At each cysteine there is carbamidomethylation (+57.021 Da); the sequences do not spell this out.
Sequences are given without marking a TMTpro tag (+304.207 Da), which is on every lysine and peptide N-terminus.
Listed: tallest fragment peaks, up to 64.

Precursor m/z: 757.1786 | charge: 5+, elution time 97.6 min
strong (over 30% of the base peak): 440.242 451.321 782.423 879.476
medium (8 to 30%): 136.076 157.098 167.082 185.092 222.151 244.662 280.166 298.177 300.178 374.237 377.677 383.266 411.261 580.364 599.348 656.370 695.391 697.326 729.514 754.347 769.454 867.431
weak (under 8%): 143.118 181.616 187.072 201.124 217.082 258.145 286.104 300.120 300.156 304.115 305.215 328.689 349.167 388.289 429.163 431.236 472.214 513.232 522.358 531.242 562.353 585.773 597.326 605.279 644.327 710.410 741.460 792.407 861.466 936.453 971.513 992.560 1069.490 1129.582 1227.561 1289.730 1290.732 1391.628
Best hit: S[Phospho]PQGLSDTGYSSDGISGSLGEIPSLIPSDEK
Est. probability: 90%
Molecular formula: C147[13C]14H260N35[15N]4O62P
Theoretical neutral mass: 3780.8480 Da
Matched intensity: 78%
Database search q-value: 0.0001
Source protein: Protein piccolo (Pclo, Q9QYX7)
Residues: 1292-1322
Organism: Mus musculus
Observed mass: 3780.857 Da
Annotation: y1 = 451.321; y2 = 580.364; y3 = 695.391; y4 = 782.423; y5 = 879.476; y5²⁺ = 440.242; y6 = 992.560; y9 = 1289.730; b1 = 472.214; b3 = 697.326; b4 = 754.347; b5 = 867.431; b7 = 1069.490; b9 = 1227.561; y2-H2O = 562.353; y5-H2O = 861.466; y5-H2O²⁺ = 431.236; b3-H3PO4 = 599.348; b4-H3PO4 = 656.370; b5-H3PO4 = 769.454; b6-H2O = 936.453; b7-H3PO4 = 971.513; b9-H3PO4 = 1129.582; PS-CO internal = 157.098; PS-H2O internal = 167.082; PS internal = 185.092; GE internal = 187.072; LS internal = 201.124; DT internal = 217.082; GLS internal = 258.145; IPS-H2O internal = 280.166; SDT-H2O internal = 286.104; IPS internal = 298.177; PSD internal = 300.120; LGE internal = 300.156; SDT internal = 304.115; IPSL internal = 411.261; PSDE internal = 429.163; imm Y = 136.076; whole tag = 305.215; y9 13C = 1290.732

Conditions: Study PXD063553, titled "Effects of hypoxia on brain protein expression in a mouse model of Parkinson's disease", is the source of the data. Organism: Mus musculus. Experimental condition: strain: C57BL/6J; material: substantia nigra; extract: phosphopeptide enrichment (Fe-NTA); method: TMTpro multiplex, Orbitrap LC-MS/MS; mixed conditions: alpha-synuclein monomer or preformed fibril injection, normoxia (21% oxygen) or hypoxia (11% oxygen). The sample was digested using trypsin. Fragmentation was done with HCD.